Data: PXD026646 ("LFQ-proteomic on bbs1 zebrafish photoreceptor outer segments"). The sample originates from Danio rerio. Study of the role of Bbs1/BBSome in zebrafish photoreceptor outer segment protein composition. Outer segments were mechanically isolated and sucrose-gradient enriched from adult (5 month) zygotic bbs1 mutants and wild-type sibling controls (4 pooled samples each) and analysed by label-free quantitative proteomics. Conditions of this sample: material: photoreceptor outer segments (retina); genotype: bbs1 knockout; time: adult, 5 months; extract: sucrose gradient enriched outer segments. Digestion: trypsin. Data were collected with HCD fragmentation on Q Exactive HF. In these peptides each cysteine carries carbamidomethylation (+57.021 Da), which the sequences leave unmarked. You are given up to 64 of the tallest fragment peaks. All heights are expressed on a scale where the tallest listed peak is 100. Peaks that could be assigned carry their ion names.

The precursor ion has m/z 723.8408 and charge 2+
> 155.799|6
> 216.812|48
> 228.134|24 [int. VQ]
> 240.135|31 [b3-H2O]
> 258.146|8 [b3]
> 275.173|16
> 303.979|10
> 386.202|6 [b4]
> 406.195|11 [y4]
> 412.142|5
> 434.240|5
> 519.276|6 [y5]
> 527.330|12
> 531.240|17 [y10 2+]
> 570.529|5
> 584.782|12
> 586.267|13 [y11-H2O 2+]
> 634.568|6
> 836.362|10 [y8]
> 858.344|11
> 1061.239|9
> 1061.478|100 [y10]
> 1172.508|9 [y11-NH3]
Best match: ASVQPQSDDISDGK
Match confidence: 0.90
Alternative assignments: n/a
Formula: C58H95N17O26; Monoisotopic mass: 1445.6634 Da; Precursor mass error: +2.5 ppm; Matched intensity: 62%; Bonds covered: 5 of 13; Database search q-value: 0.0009; Source protein: Multiple PDZ domain protein isoform X1 (mpdz, A0AC58G1X8); Protein positions: 963-976; Residues the ladder does not order: A1-V3, P5-Q6, S7-D9, S11-K14